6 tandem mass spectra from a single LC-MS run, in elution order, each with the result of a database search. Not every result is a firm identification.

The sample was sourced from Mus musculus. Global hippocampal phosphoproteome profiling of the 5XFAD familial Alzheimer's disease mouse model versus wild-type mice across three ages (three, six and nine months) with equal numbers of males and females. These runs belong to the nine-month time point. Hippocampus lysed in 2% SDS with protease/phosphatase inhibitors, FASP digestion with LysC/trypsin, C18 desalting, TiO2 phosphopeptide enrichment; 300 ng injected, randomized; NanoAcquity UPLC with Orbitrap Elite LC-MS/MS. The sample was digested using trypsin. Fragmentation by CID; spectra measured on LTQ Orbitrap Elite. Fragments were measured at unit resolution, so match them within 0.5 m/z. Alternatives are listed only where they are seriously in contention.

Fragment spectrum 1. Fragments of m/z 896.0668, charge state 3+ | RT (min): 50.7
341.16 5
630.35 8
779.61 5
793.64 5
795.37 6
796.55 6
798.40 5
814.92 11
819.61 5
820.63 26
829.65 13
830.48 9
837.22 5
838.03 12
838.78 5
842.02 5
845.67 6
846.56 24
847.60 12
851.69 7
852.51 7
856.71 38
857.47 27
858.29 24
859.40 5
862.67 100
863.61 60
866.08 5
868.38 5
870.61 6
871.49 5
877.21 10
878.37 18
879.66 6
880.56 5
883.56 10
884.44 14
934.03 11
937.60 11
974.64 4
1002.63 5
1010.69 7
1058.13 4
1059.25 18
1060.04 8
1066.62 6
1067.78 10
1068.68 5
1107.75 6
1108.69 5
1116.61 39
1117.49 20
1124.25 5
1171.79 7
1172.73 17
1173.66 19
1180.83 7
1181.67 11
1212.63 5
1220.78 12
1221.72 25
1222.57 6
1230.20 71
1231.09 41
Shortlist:
1. IINLDNESQTTSSS[+79.9663]NNEKPEQEK picked at isotope +1	speculative
2. IINLDNESQTTSS[+79.9663]SNNEKPEQEK picked at isotope +1	speculative
3. IINLDNESQTTS[+79.9663]SSNNEKPEQEK picked at isotope +1	speculative
4. IINLDNESQTT[+79.9663]SSSNNEKPEQEK picked at isotope +1	speculative
Positional isomers that this scan does not fully resolve.
Peak labels (top candidate): 630.35: y5+ | 779.61: y13++ | 937.60: y16++ | 1059.25: y18++ | 1116.61: y19++ | 1230.20: y21++ | 820.63: y21+++ | 341.16: b3+ | 1124.25: y20-H3PO4++ | 795.37: b7-NH3+ | 1067.78: y19-H3PO4++ or b19-H2O++ | 862.67: precursor-H3PO4+++

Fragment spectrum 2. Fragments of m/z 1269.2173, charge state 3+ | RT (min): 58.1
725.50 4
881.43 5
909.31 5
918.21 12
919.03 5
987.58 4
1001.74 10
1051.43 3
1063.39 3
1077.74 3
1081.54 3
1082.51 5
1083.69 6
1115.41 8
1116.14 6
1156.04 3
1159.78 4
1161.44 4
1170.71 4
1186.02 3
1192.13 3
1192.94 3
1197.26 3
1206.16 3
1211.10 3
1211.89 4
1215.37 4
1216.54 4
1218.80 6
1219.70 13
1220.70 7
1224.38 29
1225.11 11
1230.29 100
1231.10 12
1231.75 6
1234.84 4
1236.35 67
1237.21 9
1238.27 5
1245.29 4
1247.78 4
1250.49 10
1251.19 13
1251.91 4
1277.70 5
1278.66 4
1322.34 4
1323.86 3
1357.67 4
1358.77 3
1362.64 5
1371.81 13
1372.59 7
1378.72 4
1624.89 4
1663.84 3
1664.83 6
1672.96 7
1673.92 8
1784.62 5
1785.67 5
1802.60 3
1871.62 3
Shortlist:
1. ETTQPETC[+57.0215]DGHGC[+57.0215]ETVS[+79.9663]PSNSATPVSLGVQSPEHK picked at isotope +2	tentative
2. ETTQPETC[+57.0215]DGHGC[+57.0215]ETVSPS[+79.9663]NSATPVSLGVQSPEHK picked at isotope +2	speculative
3. ETTQPETC[+57.0215]DGHGC[+57.0215]ETVSPSNS[+79.9663]ATPVSLGVQSPEHK picked at isotope +2	speculative
Positional isomers that this scan does not fully resolve.
Peak labels (top candidate): 881.43: y8+ | 1081.54: y10+ | 1277.70: y12+ | 1378.72: y13+ | 918.21: y18++ | 1001.74: y19++ | 1371.81: y26++ | 1672.96: y31++ | 1802.60: b16+ | 1197.26: y23-H3PO4++ | 1784.62: b16-H2O+ | 1871.62: b17-H3PO4+ | 1219.70: y34-H2O+++ or b34+++ | 1236.35: precursor-H3PO4+++ | 1278.66: y12+ M+1

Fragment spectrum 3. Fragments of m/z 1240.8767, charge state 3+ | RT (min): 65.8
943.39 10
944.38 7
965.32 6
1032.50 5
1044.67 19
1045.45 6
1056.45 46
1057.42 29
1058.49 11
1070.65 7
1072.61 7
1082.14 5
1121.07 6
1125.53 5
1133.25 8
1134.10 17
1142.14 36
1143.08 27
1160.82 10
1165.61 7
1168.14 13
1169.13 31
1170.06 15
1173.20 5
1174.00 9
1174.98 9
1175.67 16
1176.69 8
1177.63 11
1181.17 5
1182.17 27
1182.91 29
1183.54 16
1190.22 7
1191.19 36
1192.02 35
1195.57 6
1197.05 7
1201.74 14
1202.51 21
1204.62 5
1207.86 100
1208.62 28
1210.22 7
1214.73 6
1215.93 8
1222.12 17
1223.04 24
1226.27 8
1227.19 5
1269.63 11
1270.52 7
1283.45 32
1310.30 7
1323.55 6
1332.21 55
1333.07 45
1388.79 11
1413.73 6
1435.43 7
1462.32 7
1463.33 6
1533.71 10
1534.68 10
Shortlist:
1. LHESEEAFIPDDSSQYRT[+79.9663]PS[+79.9663]PGEQQQVQEVK picked at isotope +2	speculative
2. LHESEEAFIPDDS[+79.9663]SQYRTPS[+79.9663]PGEQQQVQEVK picked at isotope +2	speculative
3. LHESEEAFIPDDSS[+79.9663]QYRTPS[+79.9663]PGEQQQVQEVK picked at isotope +2	speculative
Positional isomers that this scan does not fully resolve.
Peak labels (top candidate): 1269.63: y11+ | 1533.71: y13+ | 1226.27: y20++ | 1283.45: y21++ | 1332.21: y22++ | 1388.79: y23++ | 1462.32: y24++ | 943.39: b8+ | 1056.45: b9+ | 1142.14: b19++ | 1032.50: y17-H3PO4++ | 1044.67: b18-H3PO4++ | 1207.86: precursor-H3PO4+++ | 944.38: b8+ M+1 | 1057.42: b9+ M+1 | 1270.52: y11+ M+1 | 1534.68: y13+ M+1

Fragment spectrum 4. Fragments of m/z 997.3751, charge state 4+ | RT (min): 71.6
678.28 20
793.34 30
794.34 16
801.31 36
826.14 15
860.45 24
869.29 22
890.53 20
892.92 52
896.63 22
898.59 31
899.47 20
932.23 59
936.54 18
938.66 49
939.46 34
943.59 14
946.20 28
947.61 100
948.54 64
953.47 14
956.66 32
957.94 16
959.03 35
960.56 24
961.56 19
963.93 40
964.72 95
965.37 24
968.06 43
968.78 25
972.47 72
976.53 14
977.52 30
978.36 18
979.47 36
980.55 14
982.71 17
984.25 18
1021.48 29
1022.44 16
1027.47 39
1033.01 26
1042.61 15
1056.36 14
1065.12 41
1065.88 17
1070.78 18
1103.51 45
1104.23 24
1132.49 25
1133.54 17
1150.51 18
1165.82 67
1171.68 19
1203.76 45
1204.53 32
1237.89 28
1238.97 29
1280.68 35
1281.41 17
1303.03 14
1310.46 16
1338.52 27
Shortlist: no reliable match

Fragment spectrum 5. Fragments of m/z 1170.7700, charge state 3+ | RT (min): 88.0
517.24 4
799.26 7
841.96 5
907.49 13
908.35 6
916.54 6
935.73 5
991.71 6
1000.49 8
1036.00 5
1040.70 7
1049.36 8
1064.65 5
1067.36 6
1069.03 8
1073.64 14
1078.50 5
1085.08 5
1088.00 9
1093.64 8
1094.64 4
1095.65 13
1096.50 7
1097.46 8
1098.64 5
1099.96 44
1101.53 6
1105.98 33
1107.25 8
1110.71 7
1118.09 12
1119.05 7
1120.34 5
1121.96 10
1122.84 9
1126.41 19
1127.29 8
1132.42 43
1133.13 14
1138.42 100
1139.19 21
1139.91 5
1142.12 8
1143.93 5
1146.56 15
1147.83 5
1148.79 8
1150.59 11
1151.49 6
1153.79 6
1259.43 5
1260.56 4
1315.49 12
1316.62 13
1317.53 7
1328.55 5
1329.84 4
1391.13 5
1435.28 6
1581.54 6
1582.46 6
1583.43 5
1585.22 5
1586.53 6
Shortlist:
1. ESES[+79.9663]SDHPPMVS[+79.9663]EEDIS[+79.9663]VGYSTFQDC[+57.0215]LPK	speculative
2. ESESS[+79.9663]DHPPMVS[+79.9663]EEDIS[+79.9663]VGYSTFQDC[+57.0215]LPK	speculative
3. ES[+79.9663]ESSDHPPMVS[+79.9663]EEDIS[+79.9663]VGYSTFQDC[+57.0215]LPK	speculative
4. ESES[+79.9663]S[+79.9663]DHPPMVSEEDIS[+79.9663]VGYSTFQDC[+57.0215]LPK	speculative
Positional isomers that this scan does not fully resolve.
Peak labels (top candidate): 517.24: y4+ | 907.49: y7+ | 1095.65: y9+ | 1315.49: y11+ | 1069.03: y18-H3PO4++ | 1121.96: y28-H2O+++ | 916.54: b16-H3PO4++ | 1391.13: b24-H3PO4++ | 1585.22: b27-H3PO4++ | 1118.09: y18++ or b19-H2O++ | 1138.42: precursor-H3PO4+++ | 908.35: y7+ M+1 | 1096.50: y9+ M+1

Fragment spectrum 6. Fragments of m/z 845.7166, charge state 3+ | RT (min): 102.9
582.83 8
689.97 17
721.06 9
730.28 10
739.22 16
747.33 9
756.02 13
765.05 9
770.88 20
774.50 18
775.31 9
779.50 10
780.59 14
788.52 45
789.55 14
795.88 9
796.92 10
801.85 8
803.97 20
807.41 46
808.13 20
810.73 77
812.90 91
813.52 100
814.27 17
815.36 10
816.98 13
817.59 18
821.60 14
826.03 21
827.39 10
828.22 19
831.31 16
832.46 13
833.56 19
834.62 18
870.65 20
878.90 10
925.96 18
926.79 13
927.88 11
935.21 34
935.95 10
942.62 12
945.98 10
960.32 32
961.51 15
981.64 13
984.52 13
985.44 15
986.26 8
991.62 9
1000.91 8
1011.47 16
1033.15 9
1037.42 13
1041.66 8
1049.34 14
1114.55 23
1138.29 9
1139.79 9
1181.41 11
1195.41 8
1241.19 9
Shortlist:
1. GSYMEVEDNRS[+79.9663]QVETEDLILK	firm
Peak labels: 831.31: y7+ | 960.32: y8+ | 756.02: y12++ | 870.65: y14++ | 935.21: y15++ | 984.52: y16++ | 1114.55: y18++ | 1181.41: b10+ | 788.52: b13++ | 689.97: b12-H3PO4++ | 1033.15: b18-H3PO4++ | 803.97: b14-H3PO4++ or y13-H2O++ | 961.51: y8+ M+1